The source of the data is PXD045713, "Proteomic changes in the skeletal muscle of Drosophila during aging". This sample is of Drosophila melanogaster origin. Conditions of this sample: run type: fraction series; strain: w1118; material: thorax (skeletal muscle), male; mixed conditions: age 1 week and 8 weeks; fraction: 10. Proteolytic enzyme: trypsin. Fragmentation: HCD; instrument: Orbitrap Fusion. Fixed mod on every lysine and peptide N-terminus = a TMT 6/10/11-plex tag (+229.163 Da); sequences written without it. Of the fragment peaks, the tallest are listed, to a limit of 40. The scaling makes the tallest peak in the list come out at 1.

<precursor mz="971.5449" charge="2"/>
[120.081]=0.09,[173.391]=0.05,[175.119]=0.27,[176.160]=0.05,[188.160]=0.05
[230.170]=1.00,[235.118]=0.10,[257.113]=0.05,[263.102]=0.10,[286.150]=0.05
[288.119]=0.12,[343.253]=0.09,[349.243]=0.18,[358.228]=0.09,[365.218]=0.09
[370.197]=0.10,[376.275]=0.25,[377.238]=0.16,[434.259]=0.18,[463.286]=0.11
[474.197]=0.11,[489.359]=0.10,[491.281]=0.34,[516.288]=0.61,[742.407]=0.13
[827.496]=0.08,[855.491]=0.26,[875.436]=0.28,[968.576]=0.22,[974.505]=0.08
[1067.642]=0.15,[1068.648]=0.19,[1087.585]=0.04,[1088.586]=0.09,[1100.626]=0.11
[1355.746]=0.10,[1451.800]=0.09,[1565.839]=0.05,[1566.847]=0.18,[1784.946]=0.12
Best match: FGGPPGILVPFDNVQR [99%]
PTMs: only the fixed ones | Cleavages seen: 9 of 15 | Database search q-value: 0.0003 | Protein match: Flapper, isoform A (flap, Q9W294) | Protein positions: 1037-1052 | Protein's organism: Drosophila melanogaster | Measured neutral mass: 1941.075 Da
Interpreted peaks: 120.081: F immonium, 175.119: y1, 230.170: cleaved tag, 263.102: int(FD), 286.150: y2-NH3, 349.243: a1, 365.218: int(PPGI), 377.238: b1, 434.259: b2, 463.286: a3, 474.197: int(PFDN), 491.281: b3, 516.288: y4, 742.407: b6, 827.496: a7, 855.491: b7, 875.436: y7, 968.576: b8, 974.505: y8, 1067.642: b9, 1068.648: b9 isotope, 1087.585: y9, 1451.800: y13, 1565.839: y15